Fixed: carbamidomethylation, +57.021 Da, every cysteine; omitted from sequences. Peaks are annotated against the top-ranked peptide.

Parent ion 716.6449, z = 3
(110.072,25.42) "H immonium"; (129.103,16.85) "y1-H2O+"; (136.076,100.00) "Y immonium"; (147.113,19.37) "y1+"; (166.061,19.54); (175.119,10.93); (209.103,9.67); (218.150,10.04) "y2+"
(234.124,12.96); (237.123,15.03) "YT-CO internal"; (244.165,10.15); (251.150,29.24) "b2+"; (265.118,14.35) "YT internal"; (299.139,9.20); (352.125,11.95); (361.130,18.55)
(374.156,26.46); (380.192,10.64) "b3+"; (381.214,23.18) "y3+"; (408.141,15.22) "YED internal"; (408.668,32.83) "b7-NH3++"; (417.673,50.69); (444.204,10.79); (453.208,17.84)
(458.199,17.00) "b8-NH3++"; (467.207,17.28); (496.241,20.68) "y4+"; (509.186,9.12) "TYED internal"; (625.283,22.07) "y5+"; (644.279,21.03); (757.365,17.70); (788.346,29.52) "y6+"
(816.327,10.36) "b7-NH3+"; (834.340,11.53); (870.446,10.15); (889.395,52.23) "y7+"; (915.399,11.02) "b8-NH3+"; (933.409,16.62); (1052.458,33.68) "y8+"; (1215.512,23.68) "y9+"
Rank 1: IHENHDSVYYTYEDYAK as its M+1 isotope, 0.90
PTMs: none; Explained intensity: 64%; Backbone bonds with an ion: 11 of 16; Residues the ladder does not order: I1-H2, N4-V8

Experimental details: Experimental condition: material: SDS-PAGE gel band of immunoprecipitate; treatment: immunoprecipitation with monoclonal antibody; extract: antibody pull-down, in-gel digest. Protein digestion was performed with trypsin. Fragmentation | HCD.